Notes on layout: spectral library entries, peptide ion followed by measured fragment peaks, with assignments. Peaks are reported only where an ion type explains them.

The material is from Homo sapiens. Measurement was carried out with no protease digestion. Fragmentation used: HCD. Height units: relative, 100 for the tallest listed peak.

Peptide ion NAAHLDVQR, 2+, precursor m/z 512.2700
110.071 85 imm H
158.093 31 a(2)
175.119 22 y(1)
186.088 47 b(2)
240.097 7 b(3)-NH3
257.125 17 b(3)
384.212 90 y(6)++
394.184 23 b(4)
402.248 36 y(3)
419.730 41 y(7)++
425.217 9 b(8)++
455.249 18 y(8)++
503.755 34 precursor-NH3++
507.268 8 b(5)
517.272 50 y(4)
622.294 8 b(6)
630.357 100 y(5)
767.415 83 y(6)
838.452 48 y(7)
P(correct): 0.99

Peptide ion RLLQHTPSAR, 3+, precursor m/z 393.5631
110.072 100 imm H
158.093 13 y(1)-NH3
175.119 51 y(1)
246.156 83 y(2)
383.278 18 b(3)
387.560 28 precursor-H2O+++
413.222 23 y(4)-NH3
430.242 86 y(4)
483.341 26 a(4)
511.340 67 b(4)
513.287 13 y(5)-H2O
531.287 13 y(5)
P(correct): 0.99

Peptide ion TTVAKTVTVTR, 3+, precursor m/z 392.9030
143.118 9 int VA-CO
171.113 6 int VA
173.128 38 int TV-CO
175.106 36 a(2)
175.121 12 y(1)
183.113 6 int TV-H2O
185.092 16 b(2)-H2O
200.140 31 int AK
201.123 16 int TV
203.103 19 b(2)
259.141 11 y(2)-NH3
276.167 20 y(2)
284.159 7 b(3)-H2O
375.236 22 y(3)
400.255 8 int TVAK
402.750 16 y(7)++
429.265 8 y(8)-H2O++
438.271 15 y(8)++
476.283 68 y(4)
487.806 8 y(9)++
501.309 5 b(5)
575.351 42 y(5)
658.391 16 y(6)-H2O
676.399 100 y(6)
804.494 25 y(7)
875.533 25 y(8)
P(correct): 0.99

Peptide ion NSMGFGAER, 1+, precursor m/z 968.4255
112.087 5 imm R-NH3
120.081 4 imm F
157.108 3 y(1)-H2O
175.119 56 y(1)
202.082 11 b(2)
205.097 3 int GF
262.119 7 int GFG
304.161 3 y(2)
333.117 6 b(3)
372.134 3 b(4)-H2O
373.118 3 b(4)-NH3
375.200 4 y(3)
390.143 16 b(4)
415.196 15 y(4)-NH3
432.220 7 y(4)
509.218 6 a(5)
519.202 3 b(5)-H2O
520.186 4 b(5)-NH3
537.211 2 b(5)
562.264 12 y(5)-NH3
576.224 3 b(6)-H2O
577.210 6 b(6)-NH3
579.288 6 y(5)
594.231 3 b(6)
619.282 19 y(6)-NH3
636.316 8 y(6)
647.261 4 b(7)-H2O
648.242 5 b(7)-NH3
665.271 3 b(7)
750.317 7 y(7)-NH3
767.352 8 y(7)
837.353 3 y(8)-NH3
854.385 5 y(8)
950.414 35 precursor-H2O
951.399 100 precursor-NH3
P(correct): 0.99